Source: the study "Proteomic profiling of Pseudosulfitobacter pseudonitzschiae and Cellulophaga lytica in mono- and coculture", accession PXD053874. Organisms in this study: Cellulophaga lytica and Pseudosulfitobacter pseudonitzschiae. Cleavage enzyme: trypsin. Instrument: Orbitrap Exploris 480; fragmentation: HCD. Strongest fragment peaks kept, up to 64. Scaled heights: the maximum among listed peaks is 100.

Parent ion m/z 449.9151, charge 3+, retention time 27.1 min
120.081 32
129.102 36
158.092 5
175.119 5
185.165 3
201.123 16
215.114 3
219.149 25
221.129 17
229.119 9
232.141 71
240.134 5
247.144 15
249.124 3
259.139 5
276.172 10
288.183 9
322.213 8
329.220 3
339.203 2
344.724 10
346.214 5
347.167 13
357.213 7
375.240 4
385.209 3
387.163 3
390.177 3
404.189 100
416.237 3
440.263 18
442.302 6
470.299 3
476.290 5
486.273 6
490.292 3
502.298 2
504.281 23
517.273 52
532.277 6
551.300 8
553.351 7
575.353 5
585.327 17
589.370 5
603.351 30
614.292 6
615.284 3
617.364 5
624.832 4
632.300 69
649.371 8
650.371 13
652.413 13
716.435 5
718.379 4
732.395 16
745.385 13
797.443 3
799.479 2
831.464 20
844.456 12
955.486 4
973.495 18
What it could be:
1) VFKEVIDLGDGR (very high, 99%)
Elemental formula: C60H98N16O19 | Theoretical neutral mass: 1346.7194 Da | Precursor error: +3.0 ppm | Bonds covered: 11 of 11 | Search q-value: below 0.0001 | Protein match: Polyribonucleotide nucleotidyltransferase (pnp, F0RB86) | Position in protein: 5-16 | Residues whose order the peaks leave open: none
Marked peaks: immonium F 120.081, y1-NH3 158.092, y1 175.119, int EV-CO 201.123, y2-NH3 215.114, a2 219.149, int EV 229.119, y2 232.141, b2 247.144, y5^2+ 259.139, int FK 276.172, int KEV-H2O 339.203, y3 347.167, int KEV 357.213, b3 375.240, y4-NH3 387.163, y4 404.189, b7^2+ 416.237, int KEVI 470.299, a4 476.290, b4-H2O 486.273, b4 504.281, y5 517.273, y10^2+ 551.300, a5 575.353, b5 603.351, y6-H2O 614.292, y11^2+ 624.832, y6 632.300, b6 716.435, y7 745.385, b7 831.464, y8 844.456, y9-H2O 955.486, y9 973.495